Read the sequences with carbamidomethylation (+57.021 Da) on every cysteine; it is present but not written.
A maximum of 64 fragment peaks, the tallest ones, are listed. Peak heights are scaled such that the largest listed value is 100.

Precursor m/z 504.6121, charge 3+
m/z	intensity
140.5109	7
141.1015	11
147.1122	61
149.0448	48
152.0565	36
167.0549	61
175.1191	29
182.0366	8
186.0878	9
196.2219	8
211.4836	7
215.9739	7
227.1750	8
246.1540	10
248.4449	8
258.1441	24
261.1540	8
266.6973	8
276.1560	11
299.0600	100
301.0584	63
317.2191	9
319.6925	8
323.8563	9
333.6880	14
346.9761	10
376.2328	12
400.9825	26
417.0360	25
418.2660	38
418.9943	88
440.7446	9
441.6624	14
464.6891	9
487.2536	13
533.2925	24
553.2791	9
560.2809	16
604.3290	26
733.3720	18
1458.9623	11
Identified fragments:
* 147.1122 = y(1)
* 258.1441 = y(5)-H2O^2
* 317.2191 = y(3)
* 333.6880 = b(5)^2
* 418.2660 = y(4)
* 533.2925 = y(5)
* 553.2791 = b(4)
* 604.3290 = y(6)
* 733.3720 = y(7)
Suggested sequence: KWHTLIEAN(+0.98)TAVK
Match probability: 0.99
Alternative assignments: -
Modifications: deamidation on N9; Precursor error: +0.1 ppm; Matched intensity: 24%; Cleavages seen: 8 of 12; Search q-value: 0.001; Protein match: Small ribosomal subunit protein eS1 (rps-3A, P48154); Position in protein: 114-126; Protein's organism: Caenorhabditis elegans; Neutral mass: 1510.814 Da; Order not fixed by the main ion series: K1-T4, A11-V12

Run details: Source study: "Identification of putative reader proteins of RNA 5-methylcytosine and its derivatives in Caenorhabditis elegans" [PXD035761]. Taxonomy: Caenorhabditis elegans. Recorded for this sample: material: whole worm lysate, RNA bait pulldown; time: gravid adult; medium: NGM plates with E. coli HB101. The proteins underwent trypsin digestion. Instrument for these spectra: Q Exactive. Where isotope peaks gave a fragment's charge, it was converted to its singly charged m/z.